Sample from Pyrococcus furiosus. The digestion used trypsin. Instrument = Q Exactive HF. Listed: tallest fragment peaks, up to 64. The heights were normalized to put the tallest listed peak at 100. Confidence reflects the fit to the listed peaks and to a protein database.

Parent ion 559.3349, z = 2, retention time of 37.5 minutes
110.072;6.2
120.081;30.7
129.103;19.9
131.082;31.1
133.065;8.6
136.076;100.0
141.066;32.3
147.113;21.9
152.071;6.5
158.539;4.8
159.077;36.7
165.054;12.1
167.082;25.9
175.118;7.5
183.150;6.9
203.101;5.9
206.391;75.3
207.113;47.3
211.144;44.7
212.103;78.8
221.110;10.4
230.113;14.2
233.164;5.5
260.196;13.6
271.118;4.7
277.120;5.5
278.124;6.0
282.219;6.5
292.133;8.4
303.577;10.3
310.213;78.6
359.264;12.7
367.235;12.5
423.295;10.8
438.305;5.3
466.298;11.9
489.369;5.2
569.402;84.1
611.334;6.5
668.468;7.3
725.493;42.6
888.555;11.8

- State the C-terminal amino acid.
  Lysine (K)

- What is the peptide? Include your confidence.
  ASAYGVPLVIK
P(correct): 0.99
Alternative assignments: none

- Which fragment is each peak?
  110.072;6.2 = ?
120.081;30.7 = ?
129.103;19.9 = y1-18
131.082;31.1 = a2
133.065;8.6 = ?
136.076;100.0 = Imm-Y
141.066;32.3 = b2-18
147.113;21.9 = y1
152.071;6.5 = ?
158.539;4.8 = ?
159.077;36.7 = b2
165.054;12.1 = ?
167.082;25.9 = ?
175.118;7.5 = ?
183.150;6.9 = int PL-28
203.101;5.9 = ?
206.391;75.3 = ?
207.113;47.3 = ?
211.144;44.7 = int PL
212.103;78.8 = b3-18
221.110;10.4 = ?
230.113;14.2 = b3
233.164;5.5 = ?
260.196;13.6 = y2
271.118;4.7 = ?
277.120;5.5 = ?
278.124;6.0 = ?
282.219;6.5 = ?
292.133;8.4 = ?
303.577;10.3 = ?
310.213;78.6 = int VPL
359.264;12.7 = y3
367.235;12.5 = int GVPL
423.295;10.8 = int PLVI
438.305;5.3 = ?
466.298;11.9 = ?
489.369;5.2 = ?
569.402;84.1 = y5
611.334;6.5 = ?
668.468;7.3 = y6
725.493;42.6 = y7
888.555;11.8 = y8

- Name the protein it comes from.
  Cell division inhibitor minD (PF1611, Q8U0H8), residues 211 to 221 (shared; other genes: 1).